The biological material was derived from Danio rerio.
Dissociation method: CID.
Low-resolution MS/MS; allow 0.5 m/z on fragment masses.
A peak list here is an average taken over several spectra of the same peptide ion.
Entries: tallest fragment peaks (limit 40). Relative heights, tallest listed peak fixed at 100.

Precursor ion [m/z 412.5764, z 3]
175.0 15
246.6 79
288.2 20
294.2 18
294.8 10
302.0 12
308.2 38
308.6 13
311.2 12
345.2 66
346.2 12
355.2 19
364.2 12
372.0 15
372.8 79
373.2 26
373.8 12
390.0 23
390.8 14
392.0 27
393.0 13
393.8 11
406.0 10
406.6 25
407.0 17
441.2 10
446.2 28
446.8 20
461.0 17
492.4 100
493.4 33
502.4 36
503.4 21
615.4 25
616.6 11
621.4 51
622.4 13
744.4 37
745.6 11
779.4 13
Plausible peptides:
* ILQFLEFGIR - 0.99
Modifications: none
Calculated monoisotopic mass: 1234.7074 Da
Bond coverage: 7 of 9
Residues whose order the peaks leave open: I1-Q3
Matched peaks: 175.0 y1 +R | 288.2 y2 +I | 345.2 y3 +G | 492.4 y4 +F | 246.6 y4++ | 621.4 y5 +E | 311.2 y5++ | 441.2 y7++ +FL | 355.2 b3 +ILQ | 502.4 b4 +F | 615.4 b5 +L | 308.2 b5++ | 744.4 b6 +E | 372.8 b6++ | 446.2 b7++ +F | 406.6 prec-H2O+++ | 493.4 y4 isotope | 616.6 b5 isotope | 622.4 y5 isotope | 745.6 b6 isotope